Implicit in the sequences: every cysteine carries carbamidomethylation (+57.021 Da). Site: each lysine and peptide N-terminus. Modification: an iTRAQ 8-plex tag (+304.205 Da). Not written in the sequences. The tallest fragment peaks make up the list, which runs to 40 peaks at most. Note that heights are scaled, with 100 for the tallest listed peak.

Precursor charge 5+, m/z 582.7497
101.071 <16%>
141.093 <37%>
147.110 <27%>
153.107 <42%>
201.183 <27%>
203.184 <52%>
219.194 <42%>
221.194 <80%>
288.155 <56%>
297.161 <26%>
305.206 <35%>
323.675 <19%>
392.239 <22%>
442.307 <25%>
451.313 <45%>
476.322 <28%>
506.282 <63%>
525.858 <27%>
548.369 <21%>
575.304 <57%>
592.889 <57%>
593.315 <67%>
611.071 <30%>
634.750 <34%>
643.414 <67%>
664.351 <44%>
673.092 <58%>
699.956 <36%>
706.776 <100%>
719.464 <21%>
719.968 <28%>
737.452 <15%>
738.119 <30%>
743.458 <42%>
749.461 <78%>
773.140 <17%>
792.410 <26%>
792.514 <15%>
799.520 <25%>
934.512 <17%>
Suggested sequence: SNSAQTDAKLTSTLKK
P(correct): 0.99
Competing matches: none
Modifications: only the fixed ones
Bonds covered: 13 of 15
Fragment assignments: 706.776 y11+++; 749.461 y12+++; 593.315 b3; 643.414 y6++; 506.282 b2; 673.092 y10+++; 575.304 b3-H2O; 592.889 y5++; 451.313 y1; 664.351 b4; 699.956 y7++; 305.206 intact tag; 634.750 y9+++; 611.071 y8+++; 792.410 b5; 442.307 y2++; 392.239 b1; 773.140 y13+++; 101.071 imm. Q

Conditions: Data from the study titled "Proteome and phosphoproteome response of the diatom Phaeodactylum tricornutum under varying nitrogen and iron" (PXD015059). The sample is from Phaeodactylum tricornutum. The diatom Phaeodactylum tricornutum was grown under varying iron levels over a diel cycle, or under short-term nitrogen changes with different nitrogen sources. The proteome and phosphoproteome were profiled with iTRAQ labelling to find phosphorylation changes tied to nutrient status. Recorded for this sample: material: cells; fraction: fraction 1. The experiment used LTQ Orbitrap Velos as its mass spectrometer.